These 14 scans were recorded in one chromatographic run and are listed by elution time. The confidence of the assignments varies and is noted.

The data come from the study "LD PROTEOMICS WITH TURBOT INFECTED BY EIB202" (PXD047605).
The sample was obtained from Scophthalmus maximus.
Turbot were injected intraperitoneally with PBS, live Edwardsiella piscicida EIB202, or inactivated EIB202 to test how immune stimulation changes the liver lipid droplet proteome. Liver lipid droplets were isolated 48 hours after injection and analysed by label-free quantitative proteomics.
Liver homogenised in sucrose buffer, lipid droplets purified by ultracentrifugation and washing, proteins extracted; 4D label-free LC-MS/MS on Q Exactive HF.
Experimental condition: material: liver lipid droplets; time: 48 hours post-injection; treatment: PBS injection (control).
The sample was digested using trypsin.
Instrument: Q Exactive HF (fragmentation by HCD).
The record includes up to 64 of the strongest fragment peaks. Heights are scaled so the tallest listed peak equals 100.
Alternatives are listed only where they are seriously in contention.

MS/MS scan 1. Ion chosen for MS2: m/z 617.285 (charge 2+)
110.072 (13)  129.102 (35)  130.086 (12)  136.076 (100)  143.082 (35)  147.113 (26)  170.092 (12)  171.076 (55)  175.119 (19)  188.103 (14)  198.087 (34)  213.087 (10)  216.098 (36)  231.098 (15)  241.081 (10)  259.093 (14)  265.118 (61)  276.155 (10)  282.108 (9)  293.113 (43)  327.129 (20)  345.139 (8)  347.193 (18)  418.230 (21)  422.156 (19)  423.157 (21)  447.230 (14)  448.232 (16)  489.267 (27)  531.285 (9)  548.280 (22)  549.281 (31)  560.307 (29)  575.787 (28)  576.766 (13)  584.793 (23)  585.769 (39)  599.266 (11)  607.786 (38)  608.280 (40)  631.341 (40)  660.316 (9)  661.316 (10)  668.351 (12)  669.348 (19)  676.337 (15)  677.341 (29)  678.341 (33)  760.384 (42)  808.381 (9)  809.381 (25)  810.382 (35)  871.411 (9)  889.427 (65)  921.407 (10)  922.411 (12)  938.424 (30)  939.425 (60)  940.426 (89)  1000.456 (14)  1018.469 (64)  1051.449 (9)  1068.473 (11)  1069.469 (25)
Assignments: [(889.427, "y9"), (1018.469, "y10"), (760.384, "y8"), (631.341, "y7"), (608.280, "prec-H2O++"), (216.098, "b2"), (129.102, "y1-H2O"), (198.087, "b2-H2O"), (560.307, "y6"), (489.267, "y5"), (147.113, "y1"), (418.230, "y4"), (327.129, "b3-H2O"), (347.193, "y3"), (188.103, "a2"), (1000.456, "y10-H2O"), (130.086, "y1-NH3"), (276.155, "y2"), (871.411, "y9-H2O"), (345.139, "b3")]
First choice: (+57.02)-GTEEEAAAAAEK (confidence 60%)

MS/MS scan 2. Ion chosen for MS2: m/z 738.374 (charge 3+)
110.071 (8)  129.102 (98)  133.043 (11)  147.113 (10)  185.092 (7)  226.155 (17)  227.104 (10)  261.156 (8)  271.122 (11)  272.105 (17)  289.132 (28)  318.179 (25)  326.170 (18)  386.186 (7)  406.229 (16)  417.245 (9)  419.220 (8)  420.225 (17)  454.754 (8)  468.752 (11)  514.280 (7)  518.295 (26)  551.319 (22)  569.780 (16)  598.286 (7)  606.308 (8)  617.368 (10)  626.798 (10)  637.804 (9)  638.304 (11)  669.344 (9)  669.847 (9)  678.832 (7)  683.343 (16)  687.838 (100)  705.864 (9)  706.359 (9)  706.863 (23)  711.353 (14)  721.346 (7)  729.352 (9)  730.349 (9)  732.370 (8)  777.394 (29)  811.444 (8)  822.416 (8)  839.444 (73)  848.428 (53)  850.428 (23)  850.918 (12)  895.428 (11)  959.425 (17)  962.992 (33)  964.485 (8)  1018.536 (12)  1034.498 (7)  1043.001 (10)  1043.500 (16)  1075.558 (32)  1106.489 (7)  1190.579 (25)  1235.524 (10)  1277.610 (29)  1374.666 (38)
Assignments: [(687.838, "y14++"), (129.102, "y1-H2O"), (839.444, "b7"), (848.428, "y8"), (1374.666, "y14"), (962.992, "y19++"), (1075.558, "y11"), (777.394, "y7"), (1277.610, "y13"), (289.132, "b2"), (518.295, "y5"), (1190.579, "y12"), (318.179, "y3"), (850.428, "y17++"), (551.319, "internal PKPEV"), (326.170, "internal PEV"), (272.105, "b2-NH3"), (420.225, "b7++"), (226.155, "internal PK"), (683.343, "b13++"), (569.780, "b10++"), (1043.500, "y20++ iso1"), (1018.536, "y10"), (468.752, "b8++"), (133.043, "immonium C(cam)"), (271.122, "b2-H2O"), (147.113, "y1"), (1043.001, "y20++"), (617.368, "y6"), (626.798, "b12++"), (227.104, "internal PE"), (417.245, "y4"), (811.444, "a7"), (261.156, "y2"), (822.416, "b7-NH3"), (732.370, "prec-H2O+++"), (598.286, "b11++"), (386.186, "b3"), (514.280, "b4"), (678.832, "y14-H2O++"), (185.092, "internal PS"), (1034.498, "y20-NH3++")]
First choice: KC(+57.02)PKPEVPSN(+0.98)GGLAC(+57.02)VTVGNK (confidence 99%)

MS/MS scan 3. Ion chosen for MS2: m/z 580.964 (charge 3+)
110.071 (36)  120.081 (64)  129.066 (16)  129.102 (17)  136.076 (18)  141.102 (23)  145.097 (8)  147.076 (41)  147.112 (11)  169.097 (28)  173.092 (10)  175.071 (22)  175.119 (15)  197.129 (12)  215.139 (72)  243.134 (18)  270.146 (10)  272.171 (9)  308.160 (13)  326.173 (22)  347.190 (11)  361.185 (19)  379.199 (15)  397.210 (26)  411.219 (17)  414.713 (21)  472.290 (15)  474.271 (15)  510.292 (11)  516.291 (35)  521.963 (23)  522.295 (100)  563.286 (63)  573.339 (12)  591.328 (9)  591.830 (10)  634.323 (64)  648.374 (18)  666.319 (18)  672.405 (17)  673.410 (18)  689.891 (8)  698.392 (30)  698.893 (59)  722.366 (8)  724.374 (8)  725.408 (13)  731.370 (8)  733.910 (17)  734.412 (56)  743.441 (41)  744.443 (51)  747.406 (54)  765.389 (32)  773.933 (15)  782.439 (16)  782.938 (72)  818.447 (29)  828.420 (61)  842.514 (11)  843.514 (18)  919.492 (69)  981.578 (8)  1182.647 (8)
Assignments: [(215.139, "a2"), (120.081, "immonium F"), (828.420, "y7"), (110.071, "immonium H"), (765.389, "b7"), (414.713, "y7++"), (361.185, "y3"), (243.134, "b2"), (666.319, "b6"), (175.119, "y1"), (731.370, "y6")]
First choice: LEHSAQVFPELQGER via the M+1 peak (confidence 90%)

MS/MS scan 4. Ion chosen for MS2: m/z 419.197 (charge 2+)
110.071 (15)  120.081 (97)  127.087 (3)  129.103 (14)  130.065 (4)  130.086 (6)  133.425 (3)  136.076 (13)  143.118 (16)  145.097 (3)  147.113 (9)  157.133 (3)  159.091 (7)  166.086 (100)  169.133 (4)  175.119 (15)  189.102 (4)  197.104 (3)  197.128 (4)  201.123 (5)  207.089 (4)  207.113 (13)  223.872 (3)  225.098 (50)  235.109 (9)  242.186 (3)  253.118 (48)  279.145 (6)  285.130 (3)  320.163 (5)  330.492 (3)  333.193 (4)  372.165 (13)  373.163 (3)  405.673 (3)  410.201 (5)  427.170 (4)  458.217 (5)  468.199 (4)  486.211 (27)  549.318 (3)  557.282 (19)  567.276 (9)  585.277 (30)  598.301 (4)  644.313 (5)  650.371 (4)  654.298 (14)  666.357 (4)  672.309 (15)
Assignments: [(166.086, "y1"), (120.081, "immonium F"), (225.098, "b2"), (253.118, "y2"), (585.277, "b6"), (486.211, "b5"), (557.282, "a6"), (672.309, "b7"), (110.071, "immonium H"), (654.298, "b7-H2O"), (372.165, "b3"), (235.109, "y2-H2O"), (644.313, "a7"), (458.217, "a5"), (468.199, "b5-H2O"), (207.089, "b2-H2O"), (197.104, "a2")]
First choice: SHFGGVSF (confidence 98%)

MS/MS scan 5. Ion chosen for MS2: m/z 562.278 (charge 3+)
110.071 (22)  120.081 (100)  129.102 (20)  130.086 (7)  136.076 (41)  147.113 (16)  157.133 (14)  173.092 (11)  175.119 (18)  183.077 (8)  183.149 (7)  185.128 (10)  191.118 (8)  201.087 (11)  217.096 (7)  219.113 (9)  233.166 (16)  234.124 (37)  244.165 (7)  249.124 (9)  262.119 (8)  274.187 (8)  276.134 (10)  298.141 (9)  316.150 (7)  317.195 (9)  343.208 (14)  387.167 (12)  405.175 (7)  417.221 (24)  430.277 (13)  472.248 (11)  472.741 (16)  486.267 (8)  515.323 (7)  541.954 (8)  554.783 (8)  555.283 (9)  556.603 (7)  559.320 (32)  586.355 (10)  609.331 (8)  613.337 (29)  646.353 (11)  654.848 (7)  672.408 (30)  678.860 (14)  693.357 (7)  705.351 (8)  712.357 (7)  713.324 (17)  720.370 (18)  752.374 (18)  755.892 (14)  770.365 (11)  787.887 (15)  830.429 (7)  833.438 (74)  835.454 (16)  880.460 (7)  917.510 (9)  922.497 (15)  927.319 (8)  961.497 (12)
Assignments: [(120.081, "immonium F"), (833.438, "y7"), (234.124, "a2"), (417.221, "y7++"), (110.071, "immonium H"), (175.119, "y1"), (472.741, "y8-NH3++"), (343.208, "y3"), (961.497, "y8"), (298.141, "internal DSL-H2O"), (555.283, "y9++ iso1"), (486.267, "internal LFQP"), (262.119, "b2"), (554.783, "y9++"), (556.603, "prec-NH3+++"), (316.150, "internal DSL"), (654.848, "y11++"), (712.357, "y12++")]
First choice: NFDSLFQPQQHPAR (confidence 99%)

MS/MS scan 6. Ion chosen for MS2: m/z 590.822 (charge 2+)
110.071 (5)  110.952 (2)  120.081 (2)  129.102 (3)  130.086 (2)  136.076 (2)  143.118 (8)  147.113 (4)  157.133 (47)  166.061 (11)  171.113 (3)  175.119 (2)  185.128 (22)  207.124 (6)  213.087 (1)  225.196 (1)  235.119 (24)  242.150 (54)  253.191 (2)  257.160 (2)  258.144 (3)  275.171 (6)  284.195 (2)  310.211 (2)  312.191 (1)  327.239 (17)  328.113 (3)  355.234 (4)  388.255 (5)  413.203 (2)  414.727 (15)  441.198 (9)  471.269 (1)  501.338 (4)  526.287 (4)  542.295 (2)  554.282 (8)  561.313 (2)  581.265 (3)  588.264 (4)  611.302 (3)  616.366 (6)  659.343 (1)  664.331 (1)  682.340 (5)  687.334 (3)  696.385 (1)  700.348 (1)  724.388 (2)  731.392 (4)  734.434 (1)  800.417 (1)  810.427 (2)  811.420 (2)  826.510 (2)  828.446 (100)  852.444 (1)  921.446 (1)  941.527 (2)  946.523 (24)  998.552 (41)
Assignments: [(235.119, "b2"), (946.523, "y8"), (207.124, "a2"), (110.071, "immonium H"), (147.113, "y1"), (129.102, "y1-H2O"), (120.081, "immonium F"), (542.295, "y9++"), (130.086, "y1-NH3"), (921.446, "b8")]
First choice: PHPDFLDVLK (confidence 70%)

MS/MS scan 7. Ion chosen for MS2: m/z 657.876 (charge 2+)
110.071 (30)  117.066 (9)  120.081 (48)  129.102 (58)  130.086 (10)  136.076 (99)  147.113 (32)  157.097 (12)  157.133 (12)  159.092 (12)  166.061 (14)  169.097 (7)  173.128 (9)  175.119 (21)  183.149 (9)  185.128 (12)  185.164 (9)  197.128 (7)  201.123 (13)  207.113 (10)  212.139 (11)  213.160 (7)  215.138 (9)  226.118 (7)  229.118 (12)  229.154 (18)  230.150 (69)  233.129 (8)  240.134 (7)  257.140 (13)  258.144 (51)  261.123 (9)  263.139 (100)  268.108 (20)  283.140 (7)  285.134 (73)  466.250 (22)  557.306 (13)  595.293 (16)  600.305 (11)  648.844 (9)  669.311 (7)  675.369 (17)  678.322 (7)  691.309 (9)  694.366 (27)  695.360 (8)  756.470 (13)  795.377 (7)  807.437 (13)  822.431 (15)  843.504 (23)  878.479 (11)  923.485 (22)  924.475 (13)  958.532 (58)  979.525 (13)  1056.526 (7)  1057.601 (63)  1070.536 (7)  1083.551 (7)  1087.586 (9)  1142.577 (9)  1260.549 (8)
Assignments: [(230.150, "a2"), (1057.601, "y10"), (958.532, "y9"), (258.144, "b2"), (843.504, "y8"), (175.119, "y1"), (756.470, "y7"), (117.066, "a1"), (240.134, "b2-H2O")]
First choice: (+57.02)-SLVDSGALVQLR (confidence 30%)

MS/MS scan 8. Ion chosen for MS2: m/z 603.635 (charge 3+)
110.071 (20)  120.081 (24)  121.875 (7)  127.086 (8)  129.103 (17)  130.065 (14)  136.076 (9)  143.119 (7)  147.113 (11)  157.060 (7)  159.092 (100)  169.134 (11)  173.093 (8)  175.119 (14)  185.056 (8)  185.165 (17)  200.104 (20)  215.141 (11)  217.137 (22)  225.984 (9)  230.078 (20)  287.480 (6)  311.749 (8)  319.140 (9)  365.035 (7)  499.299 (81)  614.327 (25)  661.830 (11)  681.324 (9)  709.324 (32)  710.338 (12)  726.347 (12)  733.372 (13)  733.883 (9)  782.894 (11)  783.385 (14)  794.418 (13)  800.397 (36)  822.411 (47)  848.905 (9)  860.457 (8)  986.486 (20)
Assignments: [(159.092, "immonium W"), (499.299, "y4"), (822.411, "b9"), (800.397, "y6"), (709.324, "b8"), (614.327, "y5"), (110.071, "immonium H"), (986.486, "y7"), (175.119, "y1"), (783.385, "y6-NH3"), (794.418, "a9"), (733.883, "y13-H2O++")]
First choice: GHEGSIGALWWDPVQR via the M+1 peak (confidence 90%)

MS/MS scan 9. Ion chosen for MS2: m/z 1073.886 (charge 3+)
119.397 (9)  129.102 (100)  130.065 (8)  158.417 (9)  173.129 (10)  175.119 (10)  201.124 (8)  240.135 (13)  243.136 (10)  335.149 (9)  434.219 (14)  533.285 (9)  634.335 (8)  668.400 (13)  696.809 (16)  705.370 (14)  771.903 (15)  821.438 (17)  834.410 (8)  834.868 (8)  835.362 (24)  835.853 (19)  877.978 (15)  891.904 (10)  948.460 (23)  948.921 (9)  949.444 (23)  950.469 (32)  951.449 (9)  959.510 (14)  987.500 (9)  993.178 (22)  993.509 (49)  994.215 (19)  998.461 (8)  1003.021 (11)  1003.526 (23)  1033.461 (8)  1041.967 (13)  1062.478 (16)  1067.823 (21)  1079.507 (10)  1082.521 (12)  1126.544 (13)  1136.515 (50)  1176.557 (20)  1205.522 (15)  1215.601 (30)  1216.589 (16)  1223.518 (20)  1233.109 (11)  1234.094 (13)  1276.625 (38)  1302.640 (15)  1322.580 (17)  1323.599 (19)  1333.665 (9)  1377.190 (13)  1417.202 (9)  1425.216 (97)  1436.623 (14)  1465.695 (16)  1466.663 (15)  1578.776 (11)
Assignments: nothing assigned
First choice: unassigned

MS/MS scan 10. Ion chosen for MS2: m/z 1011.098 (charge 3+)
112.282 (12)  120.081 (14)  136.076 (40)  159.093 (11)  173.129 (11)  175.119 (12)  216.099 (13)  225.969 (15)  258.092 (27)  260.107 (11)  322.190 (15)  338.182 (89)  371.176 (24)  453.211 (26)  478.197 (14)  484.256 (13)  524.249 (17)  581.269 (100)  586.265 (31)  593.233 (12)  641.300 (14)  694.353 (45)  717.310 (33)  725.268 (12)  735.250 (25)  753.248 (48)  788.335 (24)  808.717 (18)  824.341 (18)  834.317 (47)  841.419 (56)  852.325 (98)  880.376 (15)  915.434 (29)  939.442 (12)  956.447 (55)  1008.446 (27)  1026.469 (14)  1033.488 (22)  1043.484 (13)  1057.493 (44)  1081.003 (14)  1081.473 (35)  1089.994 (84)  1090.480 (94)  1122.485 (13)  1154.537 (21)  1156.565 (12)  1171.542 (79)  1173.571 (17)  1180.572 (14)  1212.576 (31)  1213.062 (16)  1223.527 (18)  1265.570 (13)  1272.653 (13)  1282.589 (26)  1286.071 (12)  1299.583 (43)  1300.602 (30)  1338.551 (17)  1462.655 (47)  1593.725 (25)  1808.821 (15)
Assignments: [(581.269, "y5"), (852.325, "b8"), (338.182, "y2"), (1089.994, "y18++"), (1171.542, "y10"), (841.419, "y7"), (956.447, "y8"), (753.248, "b7"), (834.317, "b8-H2O"), (1462.655, "y12"), (694.353, "y6"), (1057.493, "y9"), (1299.583, "y11"), (136.076, "immonium Y"), (1081.473, "y18-NH3++"), (717.310, "internal PC(+57.02)LSQM"), (586.265, "y10++"), (258.092, "internal PC(+57.02)"), (453.211, "y3"), (1282.589, "y11-NH3"), (1593.725, "y13"), (735.250, "b7-H2O"), (788.335, "y13-H2O++"), (371.176, "internal PC(+57.02)L"), (524.249, "y4"), (1808.821, "y15"), (641.300, "y11-H2O++"), (120.081, "immonium F"), (478.197, "internal NTDF"), (216.099, "internal SQ"), (175.119, "y1"), (260.107, "b2")]
First choice: VC(+57.02)DSGSM(+15.99)VPC(+57.02)LSQMYQNTDFLGADYR via the M+1 peak (confidence 98%)

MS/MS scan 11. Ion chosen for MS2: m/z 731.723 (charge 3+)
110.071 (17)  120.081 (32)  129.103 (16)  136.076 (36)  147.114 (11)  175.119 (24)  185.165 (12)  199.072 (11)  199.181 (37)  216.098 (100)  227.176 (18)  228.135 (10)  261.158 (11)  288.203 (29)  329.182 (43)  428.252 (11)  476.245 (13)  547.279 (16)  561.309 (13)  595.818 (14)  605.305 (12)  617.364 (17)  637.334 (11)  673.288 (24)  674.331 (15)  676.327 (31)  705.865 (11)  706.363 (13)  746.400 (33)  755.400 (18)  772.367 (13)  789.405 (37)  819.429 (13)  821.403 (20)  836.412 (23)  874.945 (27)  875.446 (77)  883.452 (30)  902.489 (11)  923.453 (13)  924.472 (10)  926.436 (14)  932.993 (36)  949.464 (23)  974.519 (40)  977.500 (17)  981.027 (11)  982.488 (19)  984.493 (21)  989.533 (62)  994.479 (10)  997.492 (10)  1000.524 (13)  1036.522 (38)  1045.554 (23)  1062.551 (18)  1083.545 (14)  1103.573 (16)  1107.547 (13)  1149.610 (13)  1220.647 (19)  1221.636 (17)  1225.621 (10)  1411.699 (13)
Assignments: nothing assigned
First choice: not identified

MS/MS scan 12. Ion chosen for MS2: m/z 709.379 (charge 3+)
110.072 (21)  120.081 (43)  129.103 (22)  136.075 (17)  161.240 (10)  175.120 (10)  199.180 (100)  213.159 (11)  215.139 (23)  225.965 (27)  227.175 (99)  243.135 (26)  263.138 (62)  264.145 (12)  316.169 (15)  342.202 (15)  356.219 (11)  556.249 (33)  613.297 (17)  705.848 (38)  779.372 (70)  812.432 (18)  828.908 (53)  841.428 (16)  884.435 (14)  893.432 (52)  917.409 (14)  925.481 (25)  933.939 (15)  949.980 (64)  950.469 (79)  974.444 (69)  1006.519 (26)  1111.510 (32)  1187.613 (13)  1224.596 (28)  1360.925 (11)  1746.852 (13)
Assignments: [(199.180, "a2"), (227.175, "b2"), (779.372, "y13++"), (974.444, "y8"), (949.980, "y16++"), (828.908, "y14++"), (893.432, "y15++"), (120.081, "immonium F"), (705.848, "y12++"), (556.249, "y9++"), (1111.510, "y9"), (1224.596, "y10"), (1006.519, "y17++"), (243.135, "internal LE"), (215.139, "internal LE-CO"), (110.072, "immonium H"), (342.202, "internal LEV"), (884.435, "y15-H2O++"), (917.409, "y7"), (356.219, "internal LLE"), (213.159, "internal VI"), (175.120, "y1")]
First choice: LLLEVFSVIHGPQEEC(+57.02)VR via the M+1 peak (confidence 99%)

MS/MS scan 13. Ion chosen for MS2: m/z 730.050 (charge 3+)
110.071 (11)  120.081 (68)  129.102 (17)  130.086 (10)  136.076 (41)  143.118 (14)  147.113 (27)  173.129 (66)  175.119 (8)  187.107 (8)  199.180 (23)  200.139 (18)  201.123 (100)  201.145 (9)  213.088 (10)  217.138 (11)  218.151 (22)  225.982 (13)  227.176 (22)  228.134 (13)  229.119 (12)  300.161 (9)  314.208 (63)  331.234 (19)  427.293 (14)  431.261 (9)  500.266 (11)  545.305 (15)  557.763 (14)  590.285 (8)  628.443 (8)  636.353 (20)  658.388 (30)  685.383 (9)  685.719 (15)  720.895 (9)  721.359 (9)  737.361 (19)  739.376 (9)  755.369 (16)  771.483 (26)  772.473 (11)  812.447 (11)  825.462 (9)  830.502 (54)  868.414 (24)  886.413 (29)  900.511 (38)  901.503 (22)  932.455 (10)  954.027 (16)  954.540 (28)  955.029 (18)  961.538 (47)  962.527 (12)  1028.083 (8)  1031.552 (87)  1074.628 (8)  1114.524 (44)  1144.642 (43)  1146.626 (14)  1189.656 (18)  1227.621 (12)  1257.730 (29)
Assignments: [(201.123, "y2-NH3"), (314.208, "y3-NH3"), (830.502, "y8"), (961.538, "y9"), (1114.524, "b10"), (886.413, "b8"), (147.113, "y1"), (218.151, "y2"), (331.234, "y3"), (737.361, "b7-H2O"), (200.139, "y2-H2O"), (1189.656, "y11"), (129.102, "y1-H2O"), (755.369, "b7"), (427.293, "y4-NH3"), (557.763, "b10++"), (1227.621, "b11"), (110.071, "immonium H"), (130.086, "y1-NH3"), (628.443, "y6"), (1074.628, "y10")]
First choice: NVHTTTTMLDLMSDALILAK (confidence 99%)

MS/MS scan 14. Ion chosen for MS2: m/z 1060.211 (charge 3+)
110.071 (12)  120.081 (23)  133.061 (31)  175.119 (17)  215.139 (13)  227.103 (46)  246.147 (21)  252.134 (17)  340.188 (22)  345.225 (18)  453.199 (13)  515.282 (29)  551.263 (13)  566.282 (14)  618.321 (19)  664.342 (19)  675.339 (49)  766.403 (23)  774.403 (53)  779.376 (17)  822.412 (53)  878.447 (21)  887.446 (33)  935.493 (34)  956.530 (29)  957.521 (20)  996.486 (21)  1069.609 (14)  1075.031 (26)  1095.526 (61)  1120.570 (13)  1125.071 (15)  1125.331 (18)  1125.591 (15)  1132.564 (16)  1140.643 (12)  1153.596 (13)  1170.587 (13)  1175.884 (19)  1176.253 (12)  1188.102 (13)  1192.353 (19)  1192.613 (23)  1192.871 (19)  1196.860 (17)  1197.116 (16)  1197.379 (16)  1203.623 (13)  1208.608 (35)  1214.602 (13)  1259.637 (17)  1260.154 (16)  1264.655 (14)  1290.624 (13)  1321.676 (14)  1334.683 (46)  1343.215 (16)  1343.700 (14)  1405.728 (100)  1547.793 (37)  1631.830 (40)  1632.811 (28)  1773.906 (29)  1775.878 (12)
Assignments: [(1405.728, "b14"), (1095.526, "y10"), (774.403, "y14++"), (822.412, "y8"), (675.339, "y7"), (1334.683, "b13"), (227.103, "internal PE"), (1631.830, "b16"), (1547.793, "y14"), (1208.608, "y11"), (935.493, "y9"), (887.446, "y16++"), (1773.906, "y16"), (120.081, "immonium F"), (766.403, "b7"), (1192.613, "b11"), (340.188, "internal PEL"), (878.447, "y16-H2O++"), (618.321, "y6"), (345.225, "y3"), (175.119, "y1"), (566.282, "internal PEPEL"), (453.199, "internal PEPE"), (110.071, "immonium H")]
First choice: SESVLLHPLDTAAAPEPELLC(+57.02)IFGTGDLGR (confidence 90%)